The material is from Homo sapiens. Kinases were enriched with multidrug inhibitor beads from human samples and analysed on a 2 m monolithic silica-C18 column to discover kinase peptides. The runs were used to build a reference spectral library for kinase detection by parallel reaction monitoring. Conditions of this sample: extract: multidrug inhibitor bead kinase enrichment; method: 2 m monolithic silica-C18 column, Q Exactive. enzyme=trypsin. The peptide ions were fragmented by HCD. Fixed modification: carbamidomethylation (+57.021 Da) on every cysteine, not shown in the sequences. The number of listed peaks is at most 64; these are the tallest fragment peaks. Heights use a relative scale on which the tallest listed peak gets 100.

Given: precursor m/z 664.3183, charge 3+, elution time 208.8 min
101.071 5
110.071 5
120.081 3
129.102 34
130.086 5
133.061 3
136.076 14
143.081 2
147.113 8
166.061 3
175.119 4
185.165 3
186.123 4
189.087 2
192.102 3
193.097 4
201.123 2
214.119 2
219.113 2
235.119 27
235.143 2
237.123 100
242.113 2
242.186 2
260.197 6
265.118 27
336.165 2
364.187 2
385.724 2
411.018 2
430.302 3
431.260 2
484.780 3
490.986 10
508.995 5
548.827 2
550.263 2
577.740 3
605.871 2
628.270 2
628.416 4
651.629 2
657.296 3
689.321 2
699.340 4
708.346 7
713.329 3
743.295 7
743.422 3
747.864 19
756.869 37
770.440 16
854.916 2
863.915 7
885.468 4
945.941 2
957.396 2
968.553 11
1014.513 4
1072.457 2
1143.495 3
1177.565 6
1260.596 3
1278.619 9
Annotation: 101.071 [Imm-Q], 110.071 [Imm-H], 129.102 [y1-H2O], 130.086 [y1-NH3], 136.076 [Imm-Y], 147.113 [y1], 235.119 [int(PH)], 237.123 [a2], 242.186 [y2-H2O], 260.197 [y2], 265.118 [b2], 336.165 [int(PHT)], 364.187 [b3], 385.724 [y7(2+)], 430.302 [y4], 628.270 [int(PHTYE)], 699.340 [y12-H2O(2+)], 708.346 [y12(2+)], 713.329 [b6], 743.295 [int(PHTYED)], 747.864 [y13-H2O(2+)], 756.869 [y13(2+)], 770.440 [y7], 854.916 [y15-H2O(2+)], 863.915 [y15(2+)], 885.468 [y8], 1014.513 [y9], 1177.565 [y10], 1278.619 [y11]
Possible sequences: {"TYVDPHTYEDPN[Deamidated]QAVLK": "tentative, 50%", "TYVDPHTYEDPNQ[Deamidated]AVLK": "tentative, 45%"}
From protein: Ephrin type-A receptor 2 (EPHA2, P29317); Residues: 587-603; Observed mass: 1989.933 Da